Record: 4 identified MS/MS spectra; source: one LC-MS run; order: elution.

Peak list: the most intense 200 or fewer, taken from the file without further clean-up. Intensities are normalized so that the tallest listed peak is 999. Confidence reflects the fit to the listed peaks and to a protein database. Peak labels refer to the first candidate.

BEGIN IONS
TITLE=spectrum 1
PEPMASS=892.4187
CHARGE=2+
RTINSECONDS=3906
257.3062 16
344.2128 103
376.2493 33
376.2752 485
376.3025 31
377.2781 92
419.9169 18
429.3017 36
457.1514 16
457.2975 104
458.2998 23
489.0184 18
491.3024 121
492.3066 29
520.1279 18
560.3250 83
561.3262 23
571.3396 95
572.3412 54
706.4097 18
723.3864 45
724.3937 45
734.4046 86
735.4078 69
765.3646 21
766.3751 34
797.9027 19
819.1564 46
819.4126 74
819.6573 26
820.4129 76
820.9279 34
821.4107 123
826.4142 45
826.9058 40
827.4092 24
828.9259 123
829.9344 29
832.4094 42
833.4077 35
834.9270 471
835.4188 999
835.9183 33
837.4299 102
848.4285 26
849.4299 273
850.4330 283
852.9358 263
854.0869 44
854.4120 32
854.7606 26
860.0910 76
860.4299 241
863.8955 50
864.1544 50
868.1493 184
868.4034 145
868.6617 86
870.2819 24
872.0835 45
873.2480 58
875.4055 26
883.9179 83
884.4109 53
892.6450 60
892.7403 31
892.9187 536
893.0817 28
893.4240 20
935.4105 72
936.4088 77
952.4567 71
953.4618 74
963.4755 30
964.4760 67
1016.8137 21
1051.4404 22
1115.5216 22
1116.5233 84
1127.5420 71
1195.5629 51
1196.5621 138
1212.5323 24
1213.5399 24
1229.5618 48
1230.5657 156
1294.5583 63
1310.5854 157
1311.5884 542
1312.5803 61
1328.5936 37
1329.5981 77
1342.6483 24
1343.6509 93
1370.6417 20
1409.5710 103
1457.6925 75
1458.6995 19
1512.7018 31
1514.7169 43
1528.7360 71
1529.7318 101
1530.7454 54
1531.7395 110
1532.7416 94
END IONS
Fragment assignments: 344.21 is b1, 376.28 is y1, 377.28 is y1+i, 429.30 is a2, 457.30 is b2, 458.30 is b2+i, 491.30 is y2, 492.31 is y2+i, 560.33 is y3-H3PO4, 561.33 is y3-H3PO4+i, 571.34 is b3, 572.34 is b3+i, 706.41 is a4, 723.39 is y4-H3PO4, 734.40 is b4, 735.41 is b4+i, 832.41 is b5-NH3, 833.41 is b5-NH3+i, 837.43 is y5-H3PO4, 849.43 is b5, 850.43 is b5+i, 935.41 is y5, 936.41 is y5+i, 952.46 is y6-H3PO4, 953.46 is y6-H3PO4+i, 963.48 is b6, 1115.52 is y7-H3PO4, 1195.56 is b8-H3PO4, 1229.56 is y8-H3PO4, 1310.59 is b9-H3PO4, 1342.65 is y9-H3PO4
Suggested sequence: [+229.1629]-NINYDNYS[+79.9663]DK[+229.1629]
ID confidence: high
Mods: a TMT 6/10/11-plex tag on the N-terminus, phosphorylation on S8 and a TMT 6/10/11-plex tag on K10; Order not shown by the fragments: Y7-S8

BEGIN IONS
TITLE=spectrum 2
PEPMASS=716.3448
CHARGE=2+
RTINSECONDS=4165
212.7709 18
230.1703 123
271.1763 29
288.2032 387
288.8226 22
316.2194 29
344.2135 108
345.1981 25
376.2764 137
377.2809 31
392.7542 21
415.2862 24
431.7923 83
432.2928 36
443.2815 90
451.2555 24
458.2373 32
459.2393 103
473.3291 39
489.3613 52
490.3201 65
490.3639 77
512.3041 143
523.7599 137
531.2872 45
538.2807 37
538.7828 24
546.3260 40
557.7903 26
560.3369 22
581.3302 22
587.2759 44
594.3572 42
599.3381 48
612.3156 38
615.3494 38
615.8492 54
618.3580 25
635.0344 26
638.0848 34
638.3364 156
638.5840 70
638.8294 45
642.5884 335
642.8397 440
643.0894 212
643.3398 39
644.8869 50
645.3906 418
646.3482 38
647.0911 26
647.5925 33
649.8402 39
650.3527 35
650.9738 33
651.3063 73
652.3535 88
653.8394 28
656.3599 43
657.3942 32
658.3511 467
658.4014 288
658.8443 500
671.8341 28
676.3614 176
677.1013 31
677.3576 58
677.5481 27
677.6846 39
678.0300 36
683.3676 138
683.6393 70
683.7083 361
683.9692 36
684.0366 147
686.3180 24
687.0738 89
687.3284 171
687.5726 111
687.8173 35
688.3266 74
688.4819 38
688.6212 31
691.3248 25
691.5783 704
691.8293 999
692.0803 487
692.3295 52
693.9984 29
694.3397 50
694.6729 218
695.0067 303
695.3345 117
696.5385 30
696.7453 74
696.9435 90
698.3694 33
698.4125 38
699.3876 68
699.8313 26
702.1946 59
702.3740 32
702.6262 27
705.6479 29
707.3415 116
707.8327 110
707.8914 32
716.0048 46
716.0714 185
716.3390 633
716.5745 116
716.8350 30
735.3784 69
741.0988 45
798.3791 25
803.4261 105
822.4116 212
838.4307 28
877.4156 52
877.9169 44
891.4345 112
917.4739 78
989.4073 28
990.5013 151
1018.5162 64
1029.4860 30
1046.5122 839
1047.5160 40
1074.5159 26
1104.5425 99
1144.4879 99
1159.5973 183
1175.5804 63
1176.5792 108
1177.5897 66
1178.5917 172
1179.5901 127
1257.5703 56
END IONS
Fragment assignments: 230.17 is whole tag, 271.18 is y2-NH3, 288.20 is y2, 316.22 is a1, 344.21 is b1, 415.29 is a2, 443.28 is b2, 512.30 is b3-H3PO4, 531.29 is y4, 599.34 is b4-H3PO4, 656.36 is b5-H3PO4, 707.34 is prec-H2O^2, 707.83 is prec-NH3^2, 735.38 is y6, 803.43 is b6-H3PO4, 822.41 is y7, 891.43 is y8-H3PO4, 917.47 is b7-H3PO4, 989.41 is y8, 990.50 is y9-H3PO4, 1046.51 is b8-H3PO4, 1047.52 is b8-H3PO4+i, 1144.49 is b8, 1159.60 is b9-H3PO4, 1257.57 is b9
Suggested sequence: [+229.1629]-NVS[+79.9663]SGFNEIR
ID confidence: high
Mods: a TMT 6/10/11-plex tag on the N-terminus and phosphorylation on S3; Order not shown by the fragments: G5-F6, N7-E8

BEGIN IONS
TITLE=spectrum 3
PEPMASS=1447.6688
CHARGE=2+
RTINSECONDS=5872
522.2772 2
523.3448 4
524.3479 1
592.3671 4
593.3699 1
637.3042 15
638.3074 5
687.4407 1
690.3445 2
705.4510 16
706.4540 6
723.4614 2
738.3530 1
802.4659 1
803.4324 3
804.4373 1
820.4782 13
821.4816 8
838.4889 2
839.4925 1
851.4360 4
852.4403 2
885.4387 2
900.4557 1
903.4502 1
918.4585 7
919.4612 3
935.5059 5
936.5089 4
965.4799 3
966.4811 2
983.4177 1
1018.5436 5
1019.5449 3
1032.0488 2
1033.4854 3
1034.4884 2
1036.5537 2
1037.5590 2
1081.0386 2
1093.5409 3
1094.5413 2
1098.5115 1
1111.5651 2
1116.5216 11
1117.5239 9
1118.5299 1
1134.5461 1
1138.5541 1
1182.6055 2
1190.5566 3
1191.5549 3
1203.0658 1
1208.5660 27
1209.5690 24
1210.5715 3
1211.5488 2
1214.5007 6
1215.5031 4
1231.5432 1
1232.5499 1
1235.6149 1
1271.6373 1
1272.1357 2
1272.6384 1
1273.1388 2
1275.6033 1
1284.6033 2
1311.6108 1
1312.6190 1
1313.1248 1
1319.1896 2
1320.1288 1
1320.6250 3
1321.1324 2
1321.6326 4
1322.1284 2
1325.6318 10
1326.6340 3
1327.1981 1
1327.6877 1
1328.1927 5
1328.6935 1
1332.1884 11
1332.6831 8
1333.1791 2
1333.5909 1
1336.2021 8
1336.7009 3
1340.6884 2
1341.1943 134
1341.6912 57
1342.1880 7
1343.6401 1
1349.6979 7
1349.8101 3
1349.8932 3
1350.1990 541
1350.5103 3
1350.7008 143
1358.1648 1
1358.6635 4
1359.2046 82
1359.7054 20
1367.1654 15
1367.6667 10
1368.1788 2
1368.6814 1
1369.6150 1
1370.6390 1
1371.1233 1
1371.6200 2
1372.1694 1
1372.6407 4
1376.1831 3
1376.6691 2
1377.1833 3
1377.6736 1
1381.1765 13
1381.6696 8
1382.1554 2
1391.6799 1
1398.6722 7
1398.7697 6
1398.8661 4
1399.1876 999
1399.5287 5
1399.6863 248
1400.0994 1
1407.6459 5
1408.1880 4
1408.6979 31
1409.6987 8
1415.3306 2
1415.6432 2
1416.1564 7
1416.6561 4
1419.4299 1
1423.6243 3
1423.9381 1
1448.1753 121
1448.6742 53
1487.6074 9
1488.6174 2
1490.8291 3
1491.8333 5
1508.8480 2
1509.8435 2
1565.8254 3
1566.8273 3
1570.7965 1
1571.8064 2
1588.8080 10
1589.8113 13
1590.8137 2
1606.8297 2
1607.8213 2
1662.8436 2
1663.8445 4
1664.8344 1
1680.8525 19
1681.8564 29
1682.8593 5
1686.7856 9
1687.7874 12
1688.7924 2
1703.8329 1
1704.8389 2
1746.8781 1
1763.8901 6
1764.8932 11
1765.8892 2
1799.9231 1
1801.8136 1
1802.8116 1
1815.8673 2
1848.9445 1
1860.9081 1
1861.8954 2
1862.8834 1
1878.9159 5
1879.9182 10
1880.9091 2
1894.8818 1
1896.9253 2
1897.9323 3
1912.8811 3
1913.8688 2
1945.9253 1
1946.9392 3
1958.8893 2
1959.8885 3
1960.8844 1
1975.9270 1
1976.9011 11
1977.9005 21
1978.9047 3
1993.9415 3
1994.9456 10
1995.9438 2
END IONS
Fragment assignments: 522.28 is b2, 523.34 is y2, 524.35 is y2+i, 592.37 is y3-H3PO4, 593.37 is y3-H3PO4+i, 637.30 is b3, 638.31 is b3+i, 690.34 is y3, 705.45 is y4-H3PO4, 706.45 is y4-H3PO4+i, 738.35 is b4, 803.43 is y4, 804.44 is y4+i, 820.48 is y5-H3PO4, 821.48 is y5-H3PO4+i, 851.44 is b5, 852.44 is b5+i, 900.46 is y5-H2O, 918.46 is y5, 919.46 is y5+i, 935.51 is y6-H3PO4, 936.51 is y6-H3PO4+i, 965.48 is b6, 966.48 is b6+i, 1033.49 is y6, 1034.49 is y6+i, 1093.54 is b7, 1094.54 is b7+i, 1116.52 is y7-H3PO4, 1117.52 is y7-H3PO4+i, 1118.53 is y7-H3PO4+2i, 1190.56 is b8-H2O, 1191.55 is b8-NH3, 1208.57 is b8, 1209.57 is b8+i, 1210.57 is b8+2i, 1214.50 is y7, 1215.50 is y7+i, 1231.54 is y8-H3PO4, 1232.55 is y8-H3PO4+i, 1398.67 is prec-H3PO4^2, 1565.83 is b9, 1566.83 is b9+i, 1588.81 is y9-H3PO4, 1589.81 is y9-H3PO4+i, 1590.81 is y9-H3PO4+2i, 1662.84 is b10-H2O, 1663.84 is b10-NH3, 1664.83 is b10-NH3+i, 1680.85 is b10, 1681.86 is b10+i, 1682.86 is b10+2i, 1686.79 is y9, 1687.79 is y9+i, 1688.79 is y9+2i, 1703.83 is y10-H3PO4, 1704.84 is y10-H3PO4+i, 1763.89 is b11-H3PO4, 1764.89 is b11-H3PO4+i, 1765.89 is b11-H3PO4+2i, 1801.81 is y10, 1802.81 is y10+i, 1861.90 is b11, 1862.88 is b11+i, 1878.92 is b12-H3PO4, 1879.92 is b12-H3PO4+i, 1880.91 is b12-H3PO4+2i, 1945.93 is y12-H3PO4, 1958.89 is b12-H2O, 1959.89 is b12-NH3, 1960.88 is b12-NH3+i, 1976.90 is b12, 1977.90 is b12+i, 1978.90 is b12+2i, 1993.94 is b13-H3PO4
Suggested sequence: [+229.1629]-YEDTINQDK[+229.1629]DT[+79.9663]DDIS[+79.9663]FK[+229.1629]
ID confidence: fairly high
Mods: a TMT 6/10/11-plex tag on the N-terminus, a TMT 6/10/11-plex tag on K9, phosphorylation on T11, phosphorylation on S15 and a TMT 6/10/11-plex tag on K17; Order not shown by the fragments: Y1-E2, F16-K17

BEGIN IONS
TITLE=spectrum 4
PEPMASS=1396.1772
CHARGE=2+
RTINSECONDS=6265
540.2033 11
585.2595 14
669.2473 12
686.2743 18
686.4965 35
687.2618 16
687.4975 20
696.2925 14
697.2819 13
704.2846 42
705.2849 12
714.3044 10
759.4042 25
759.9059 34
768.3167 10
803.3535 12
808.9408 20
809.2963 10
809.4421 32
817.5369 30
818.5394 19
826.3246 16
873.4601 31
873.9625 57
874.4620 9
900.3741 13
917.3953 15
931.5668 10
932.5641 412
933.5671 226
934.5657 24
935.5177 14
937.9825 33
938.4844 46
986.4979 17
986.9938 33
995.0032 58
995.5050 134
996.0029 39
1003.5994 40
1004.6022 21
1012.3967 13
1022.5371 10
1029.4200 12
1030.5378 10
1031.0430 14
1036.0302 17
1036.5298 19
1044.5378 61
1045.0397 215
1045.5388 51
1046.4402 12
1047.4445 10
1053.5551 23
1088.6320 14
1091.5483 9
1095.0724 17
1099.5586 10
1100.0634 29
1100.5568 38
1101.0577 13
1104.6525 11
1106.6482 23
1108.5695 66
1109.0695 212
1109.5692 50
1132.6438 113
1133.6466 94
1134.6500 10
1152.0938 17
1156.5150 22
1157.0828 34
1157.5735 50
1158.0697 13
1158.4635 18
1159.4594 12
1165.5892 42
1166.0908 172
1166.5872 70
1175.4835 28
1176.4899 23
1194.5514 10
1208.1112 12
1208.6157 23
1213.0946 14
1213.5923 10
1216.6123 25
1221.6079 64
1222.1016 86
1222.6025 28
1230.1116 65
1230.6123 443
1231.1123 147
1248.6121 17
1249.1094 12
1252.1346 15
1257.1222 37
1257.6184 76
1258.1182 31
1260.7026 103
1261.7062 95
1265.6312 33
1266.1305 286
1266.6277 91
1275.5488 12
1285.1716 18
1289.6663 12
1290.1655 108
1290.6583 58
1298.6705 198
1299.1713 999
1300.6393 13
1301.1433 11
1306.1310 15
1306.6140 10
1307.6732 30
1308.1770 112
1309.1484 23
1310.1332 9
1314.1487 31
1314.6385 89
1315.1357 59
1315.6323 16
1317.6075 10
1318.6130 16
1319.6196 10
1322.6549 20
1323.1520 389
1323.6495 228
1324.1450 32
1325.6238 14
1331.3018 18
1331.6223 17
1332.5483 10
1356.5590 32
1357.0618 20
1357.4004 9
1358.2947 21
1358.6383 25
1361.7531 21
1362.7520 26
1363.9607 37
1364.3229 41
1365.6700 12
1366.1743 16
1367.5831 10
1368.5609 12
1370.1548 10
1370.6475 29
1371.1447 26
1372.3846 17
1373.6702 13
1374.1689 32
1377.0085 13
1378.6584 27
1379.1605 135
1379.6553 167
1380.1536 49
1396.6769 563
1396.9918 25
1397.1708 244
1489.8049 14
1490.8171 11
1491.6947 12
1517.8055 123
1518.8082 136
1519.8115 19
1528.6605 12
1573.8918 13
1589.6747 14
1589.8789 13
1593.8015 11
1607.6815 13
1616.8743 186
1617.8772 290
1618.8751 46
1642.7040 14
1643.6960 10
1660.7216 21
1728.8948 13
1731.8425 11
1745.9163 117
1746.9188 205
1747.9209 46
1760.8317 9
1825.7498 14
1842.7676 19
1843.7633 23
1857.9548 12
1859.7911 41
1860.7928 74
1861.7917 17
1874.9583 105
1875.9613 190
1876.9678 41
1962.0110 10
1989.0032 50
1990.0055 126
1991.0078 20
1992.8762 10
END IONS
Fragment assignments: 686.27 is y6-H2O, 686.50 is b2, 687.26 is y6-NH3, 687.50 is b2+i, 704.28 is y6, 705.28 is y6+i, 803.35 is y7, 808.94 is b10^2, 809.44 is b10^2+i, 817.54 is b3, 818.54 is b3+i, 873.46 is b11^2, 873.96 is b11^2+i, 874.46 is b11^2+2i, 900.37 is y8-NH3, 917.40 is y8, 932.56 is b4, 933.57 is b4+i, 934.57 is b4+2i, 937.98 is b12^2, 938.48 is b12^2+i, 986.50 is b13-NH3^2, 986.99 is b13-NH3^2+i, 995.00 is b13^2, 995.51 is b13^2+i, 996.00 is b13^2+2i, 1003.60 is b5, 1004.60 is b5+i, 1029.42 is y9-NH3, 1036.03 is b14-NH3^2, 1036.53 is b14-NH3^2+i, 1044.54 is b14^2, 1046.44 is y9, 1047.44 is y9+i, 1099.56 is b15-H2O^2, 1100.06 is b15-NH3^2, 1100.56 is b15-NH3^2+i, 1101.06 is b15-NH3^2+2i, 1104.65 is a6, 1108.57 is b15^2, 1132.64 is b6, 1133.65 is b6+i, 1134.65 is b6+2i, 1157.08 is b16-NH3^2, 1158.46 is y10-NH3, 1159.46 is y10-NH3+i, 1165.59 is b16^2, 1175.48 is y10, 1176.49 is y10+i, 1221.61 is b17-NH3^2, 1222.10 is b17-NH3^2+i, 1222.60 is b17-NH3^2+2i, 1230.11 is b17^2, 1257.12 is b18-NH3^2, 1257.62 is b18-NH3^2+i, 1258.12 is b18-NH3^2+2i, 1260.70 is b7, 1261.71 is b7+i, 1265.63 is b18^2, 1314.15 is b19-NH3^2, 1322.65 is b19^2, 1489.80 is a9, 1490.82 is a9+i, 1517.81 is b9, 1518.81 is b9+i, 1519.81 is b9+2i, 1616.87 is b10, 1617.88 is b10+i, 1618.88 is b10+2i, 1728.89 is b11-NH3, 1745.92 is b11, 1746.92 is b11+i, 1747.92 is b11+2i, 1842.77 is y16-NH3, 1843.76 is y16-NH3+i, 1859.79 is y16, 1860.79 is y16+i, 1861.79 is y16+2i, 1874.96 is b12, 1875.96 is b12+i, 1876.97 is b12+2i, 1989.00 is b13
Suggested sequence: [+229.1629]-VK[+229.1629]MDAEQEQVEENVQNEANE
ID confidence: high
Mods: a TMT 6/10/11-plex tag on the N-terminus and a TMT 6/10/11-plex tag on K2; Order not shown by the fragments: V1-K2, E8-Q9

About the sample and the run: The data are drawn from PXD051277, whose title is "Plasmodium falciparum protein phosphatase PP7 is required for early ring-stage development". Species sampled: Plasmodium falciparum 3D7. Saponin-lysed schizont pellets, urea lysis, LysC/trypsin digestion, TMT10plex labelling and pooling, SMOAC (TiO2 then Fe-NTA) phosphopeptide enrichment, basic reversed-phase fractionation; Orbitrap Eclipse with HCD MS2 or SPS-MS3 acquisition. The sample: strain: 3D7 DiCre PP7-HA:loxP; material: schizonts (saponin-lysed parasite pellet); medium: RPMI 1640 with Albumax II in human erythrocytes; extract: SMOAC phosphopeptide enrichment, basic reversed-phase fractionation; tmt channels: vehicle (DMSO) vs rapamycin-induced PP7 disruption, 5 each; fraction: fraction 4. Proteins were digested with trypsin. Instrument: Orbitrap Eclipse, CID.